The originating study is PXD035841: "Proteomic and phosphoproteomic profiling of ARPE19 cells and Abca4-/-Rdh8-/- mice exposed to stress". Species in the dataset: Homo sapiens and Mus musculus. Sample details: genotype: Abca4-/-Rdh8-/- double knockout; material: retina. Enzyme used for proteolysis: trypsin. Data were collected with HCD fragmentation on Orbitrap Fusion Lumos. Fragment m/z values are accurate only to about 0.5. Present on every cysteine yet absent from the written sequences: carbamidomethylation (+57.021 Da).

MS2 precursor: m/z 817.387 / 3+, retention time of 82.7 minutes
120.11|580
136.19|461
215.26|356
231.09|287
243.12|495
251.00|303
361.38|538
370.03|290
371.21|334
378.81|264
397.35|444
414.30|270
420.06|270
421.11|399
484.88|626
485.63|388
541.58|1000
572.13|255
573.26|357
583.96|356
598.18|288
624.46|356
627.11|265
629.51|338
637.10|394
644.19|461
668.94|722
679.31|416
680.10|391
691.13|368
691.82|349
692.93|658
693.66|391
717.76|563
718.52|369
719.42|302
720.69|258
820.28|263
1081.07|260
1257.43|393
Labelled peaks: imm F at 120.11, imm Y at 136.19, a2 at 215.26, b2 at 243.12, y3 at 361.38, b10++ at 541.58, b11++ at 598.18, b6-NH3 at 627.11, b6 at 644.19, b12++ at 679.31
Interpretation: LEGDDNPVQLIYFVENQDGER (confidence 90%)
Modifications: none
Calculated mass: 2449.1397 Da
Bonds covered: 6 of 20
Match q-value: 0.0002
Residues whose order the peaks leave open: L1-E2, G3-N6, P7-L10, F13-D18, G19-R21